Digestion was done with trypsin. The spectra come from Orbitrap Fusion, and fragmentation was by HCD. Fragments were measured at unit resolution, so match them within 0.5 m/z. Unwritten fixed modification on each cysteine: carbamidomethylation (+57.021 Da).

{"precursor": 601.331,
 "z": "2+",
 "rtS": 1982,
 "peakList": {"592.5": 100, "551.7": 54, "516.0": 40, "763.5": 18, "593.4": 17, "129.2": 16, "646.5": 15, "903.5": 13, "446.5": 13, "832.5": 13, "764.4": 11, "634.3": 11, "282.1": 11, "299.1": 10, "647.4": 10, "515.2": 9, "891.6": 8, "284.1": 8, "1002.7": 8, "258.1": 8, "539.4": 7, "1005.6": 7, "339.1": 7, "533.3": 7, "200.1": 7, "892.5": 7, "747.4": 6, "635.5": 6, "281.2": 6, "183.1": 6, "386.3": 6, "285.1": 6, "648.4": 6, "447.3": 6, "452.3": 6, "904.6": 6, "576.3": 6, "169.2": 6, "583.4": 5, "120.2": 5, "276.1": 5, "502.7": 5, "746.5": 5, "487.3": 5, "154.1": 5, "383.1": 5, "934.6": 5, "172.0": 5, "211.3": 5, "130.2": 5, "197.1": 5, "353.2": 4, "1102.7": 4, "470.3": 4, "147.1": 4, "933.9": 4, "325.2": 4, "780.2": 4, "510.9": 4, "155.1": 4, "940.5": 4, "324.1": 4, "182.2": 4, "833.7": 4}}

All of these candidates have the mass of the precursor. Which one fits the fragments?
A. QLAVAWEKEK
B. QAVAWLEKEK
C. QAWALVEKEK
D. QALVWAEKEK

Answer: B
b and y ions that find a matching peak: 3 for A, 11 for B, 6 for C and 5 for D.

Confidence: 0.99
Peaks accounted for:
147.1 → y1
276.1 → y2
533.3 → y4
646.5 → y5
832.5 → y6
903.5 → y7
452.3 → y7(2+)
1002.7 → y8
200.1 → b2
299.1 → b3
129.2 → y1-H2O
258.1 → y2-H2O
386.3 → y3-H2O
182.2 → b2-H2O
183.1 → b2-NH3
281.2 → b3-H2O
282.1 → b3-NH3
353.2 → b4-NH3
172.0 → a2
592.5 → prec-H2O(2+)
904.6 → y7 M+1